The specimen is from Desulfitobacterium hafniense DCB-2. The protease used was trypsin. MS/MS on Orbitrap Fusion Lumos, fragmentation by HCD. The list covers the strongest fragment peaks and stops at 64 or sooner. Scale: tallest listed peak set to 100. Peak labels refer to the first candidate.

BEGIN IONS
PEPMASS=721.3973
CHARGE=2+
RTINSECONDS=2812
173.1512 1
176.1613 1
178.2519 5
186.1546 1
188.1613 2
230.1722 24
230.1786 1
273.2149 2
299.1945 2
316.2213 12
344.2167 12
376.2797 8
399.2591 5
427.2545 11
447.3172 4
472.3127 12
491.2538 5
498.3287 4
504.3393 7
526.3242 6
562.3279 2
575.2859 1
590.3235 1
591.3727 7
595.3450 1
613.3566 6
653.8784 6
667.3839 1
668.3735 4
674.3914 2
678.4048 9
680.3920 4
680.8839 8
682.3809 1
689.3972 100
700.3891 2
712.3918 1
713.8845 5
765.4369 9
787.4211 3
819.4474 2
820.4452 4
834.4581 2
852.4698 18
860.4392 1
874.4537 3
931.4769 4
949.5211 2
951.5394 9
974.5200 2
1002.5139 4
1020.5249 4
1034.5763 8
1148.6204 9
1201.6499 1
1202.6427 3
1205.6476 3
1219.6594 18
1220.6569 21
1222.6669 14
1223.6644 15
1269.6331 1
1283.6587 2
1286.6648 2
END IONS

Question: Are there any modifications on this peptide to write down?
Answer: Yes, specifically a TMT 6/10/11-plex tag on the N-terminus, oxidation on M2 and a TMT 6/10/11-plex tag on K10.

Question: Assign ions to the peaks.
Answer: y(1) 376.2797 | y(2) 447.3172 | y(3) 504.3393 | y(4) 591.3727 | y(5) 678.4048 | y(6) 765.4369 | y(7) 852.4698 | y(8) 951.5394 | b(1) 344.2167 | b(2) 491.2538 | b(3) 590.3235 | y(7)-18 834.4581 | y(9)-64 1034.5763 | b(2)-64 427.2545 | b(3)-64 526.3242 | b(4)-64 613.3566 | b(5)-64 700.3891 | b(6)-64 787.4211 | b(7)-64 874.4537 | b(8)-64 931.4769 | b(9)-64 1002.5139 | a(1) 316.2213 | a(3) 562.3279 | p-64^2 689.3972 | p-18^2 712.3918 | whole tag 230.1722

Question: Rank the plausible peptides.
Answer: (+229.16)-NM(+15.99)VSSSSGAK(+229.16) (confident, 99%)

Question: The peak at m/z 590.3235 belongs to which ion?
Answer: The peak at m/z 590.3235 is b(3): the first 3 residues (NMV), charge 1+.

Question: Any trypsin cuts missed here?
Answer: No missed sites.

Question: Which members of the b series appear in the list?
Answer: b1, b2 and b3.

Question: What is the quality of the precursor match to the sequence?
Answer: The theoretical value, m/z 721.3897, yields a relative error of +10.6 ppm.